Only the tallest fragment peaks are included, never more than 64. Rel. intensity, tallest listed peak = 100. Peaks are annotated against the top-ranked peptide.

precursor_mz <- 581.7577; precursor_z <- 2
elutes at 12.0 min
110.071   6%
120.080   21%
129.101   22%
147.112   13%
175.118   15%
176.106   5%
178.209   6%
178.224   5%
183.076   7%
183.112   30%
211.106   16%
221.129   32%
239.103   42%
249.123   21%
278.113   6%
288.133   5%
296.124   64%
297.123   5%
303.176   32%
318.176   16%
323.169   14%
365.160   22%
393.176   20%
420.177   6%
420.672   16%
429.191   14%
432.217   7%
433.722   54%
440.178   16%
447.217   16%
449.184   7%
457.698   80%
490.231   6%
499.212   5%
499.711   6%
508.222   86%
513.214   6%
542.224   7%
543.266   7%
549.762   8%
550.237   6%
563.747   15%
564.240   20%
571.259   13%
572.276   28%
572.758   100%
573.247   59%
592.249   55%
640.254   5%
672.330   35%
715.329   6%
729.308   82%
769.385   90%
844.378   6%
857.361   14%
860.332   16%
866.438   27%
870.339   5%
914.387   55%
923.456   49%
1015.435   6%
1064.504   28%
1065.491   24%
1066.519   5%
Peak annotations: y1+ (175.118), y2+ (303.176), y3+ (432.217), y4+ (592.249), y5+ (729.308), y5++ (365.160), y6+ (857.361), y6++ (429.191), y7+ (914.387), y7++ (457.698), y8+ (1015.435), y8++ (508.222), b2+ (249.123), b5+ (571.259), b7+ (860.332), y6-H2O++ (420.177), y6-NH3++ (420.672), y7-NH3++ (449.184), y8-H2O++ (499.212), y8-NH3++ (499.711), b3-H2O+ (288.133), a2+ (221.129), a5+ (543.266), parent-NH3++ (573.247), imm(H) (110.071), imm(F) (120.080)
Sequences that fit: {"FTGQHC[Carbamidomethyl]EQR": "secure, 99%"}
Chemical formula: C47H71N17O16S
Bonds covered: 8 of 8
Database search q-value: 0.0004
Precursor neutral mass: 1161.501 Da
Specificity: one end was not made by the enzyme

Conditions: Conditions of this sample: run type: standard; material: synthetic tryptic peptide pool. Mass spectrometer Orbitrap Fusion ETD, fragmentation HCD. Source: synthetic peptides.